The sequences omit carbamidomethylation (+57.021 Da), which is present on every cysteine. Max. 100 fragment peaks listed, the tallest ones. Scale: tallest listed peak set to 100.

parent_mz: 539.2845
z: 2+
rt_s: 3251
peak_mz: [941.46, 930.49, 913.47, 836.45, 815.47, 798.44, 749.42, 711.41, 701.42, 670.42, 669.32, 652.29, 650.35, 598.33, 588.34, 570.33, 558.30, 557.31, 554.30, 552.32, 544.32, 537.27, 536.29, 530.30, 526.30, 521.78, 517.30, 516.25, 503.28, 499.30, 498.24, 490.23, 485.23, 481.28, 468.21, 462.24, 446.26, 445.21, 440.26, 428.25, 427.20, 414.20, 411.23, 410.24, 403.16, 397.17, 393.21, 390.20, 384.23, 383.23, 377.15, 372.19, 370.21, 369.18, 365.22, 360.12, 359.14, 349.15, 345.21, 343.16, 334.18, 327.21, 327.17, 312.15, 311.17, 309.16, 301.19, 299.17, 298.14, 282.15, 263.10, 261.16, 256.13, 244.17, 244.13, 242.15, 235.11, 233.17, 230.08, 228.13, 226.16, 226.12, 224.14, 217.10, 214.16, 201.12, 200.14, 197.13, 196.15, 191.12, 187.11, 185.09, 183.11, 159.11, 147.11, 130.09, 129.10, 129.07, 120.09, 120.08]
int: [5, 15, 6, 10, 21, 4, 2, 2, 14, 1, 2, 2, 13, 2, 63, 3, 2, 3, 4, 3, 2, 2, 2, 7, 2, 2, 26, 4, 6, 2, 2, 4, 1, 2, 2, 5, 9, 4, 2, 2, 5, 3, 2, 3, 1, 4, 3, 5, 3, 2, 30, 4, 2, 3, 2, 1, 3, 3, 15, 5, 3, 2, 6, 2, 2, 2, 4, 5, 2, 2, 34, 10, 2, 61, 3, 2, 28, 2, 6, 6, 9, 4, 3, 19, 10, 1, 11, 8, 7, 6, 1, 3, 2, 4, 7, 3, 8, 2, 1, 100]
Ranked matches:
  FDNLAATTPK, 0.99
Error: +3.9 ppm; Intensity explained: 68%; Neutral mass: 1076.554 Da; Cleavage: one end was not made by the enzyme; Stretches of unproven order: none
Peak identities: 120.08 [imm. F], 588.34 [y6], 244.17 [y2], 263.10 [b2], 377.15 [b3], 235.11 [a2], 517.30 [y5], 815.47 [y8], 930.49 [y9], 345.21 [y3], 701.42 [y7], 200.14 [internal NL-CO], 226.16 [y2-H2O], 446.26 [y4], 129.10 [y1-H2O], 147.11 [y1], 228.13 [internal NL], 230.08 [internal DN], 913.47 [y9-NH3], 462.24 [a4], 343.16 [internal DNL], 299.17 [internal NLA], 798.44 [y8-NH3], 490.23 [b4], 414.20 [internal DNLA], 359.14 [b3-H2O], 130.09 [y1-NH3], 349.15 [a3], 570.33 [y6-H2O], 327.21 [y3-H2O], 428.25 [y4-H2O], 360.12 [b3-NH3]

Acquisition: The sample analysed here came from Moorella thermoacetica ATCC 39073. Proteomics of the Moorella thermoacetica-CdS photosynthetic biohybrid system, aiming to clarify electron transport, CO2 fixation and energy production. Conditions of this sample: strain: ATCC 39073. The peptides result from digestion with trypsin. Recorded with HCD fragmentation (instrument: Orbitrap Fusion Lumos).